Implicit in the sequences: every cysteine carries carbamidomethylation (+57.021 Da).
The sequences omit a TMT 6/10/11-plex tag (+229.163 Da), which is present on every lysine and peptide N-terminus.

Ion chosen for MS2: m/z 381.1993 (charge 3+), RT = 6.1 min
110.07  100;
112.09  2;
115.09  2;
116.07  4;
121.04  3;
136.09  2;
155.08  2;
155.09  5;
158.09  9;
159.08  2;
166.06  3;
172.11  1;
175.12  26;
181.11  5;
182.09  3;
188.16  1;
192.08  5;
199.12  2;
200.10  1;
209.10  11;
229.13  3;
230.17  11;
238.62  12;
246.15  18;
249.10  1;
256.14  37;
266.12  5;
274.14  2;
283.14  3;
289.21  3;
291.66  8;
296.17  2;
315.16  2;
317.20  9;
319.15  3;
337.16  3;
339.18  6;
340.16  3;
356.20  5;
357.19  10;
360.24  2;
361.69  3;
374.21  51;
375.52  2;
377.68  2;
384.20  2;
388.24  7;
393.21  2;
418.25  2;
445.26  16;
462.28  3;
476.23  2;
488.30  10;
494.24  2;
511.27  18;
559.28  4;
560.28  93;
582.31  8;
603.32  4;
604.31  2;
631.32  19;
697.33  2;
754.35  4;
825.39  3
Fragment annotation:
110.07,H immonium
112.09,R-NH3 immonium
158.09,y_1-NH3
175.12,y_1
229.13,y_2-NH3
230.17,cleaved tag
246.15,y_2
360.24,a_2
375.52,p-NH3(3+)
377.68,y_7(2+)
388.24,b_2
445.26,b_3
697.33,y_6
754.35,y_7
Shortlist:
  ASGHNEAAR	low, 40%
  ASHGNEAAR	very low, 35%
These differ by one swap of neighbours.

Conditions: Proteolysis was carried out with trypsin. Precursor fragmentation: HCD.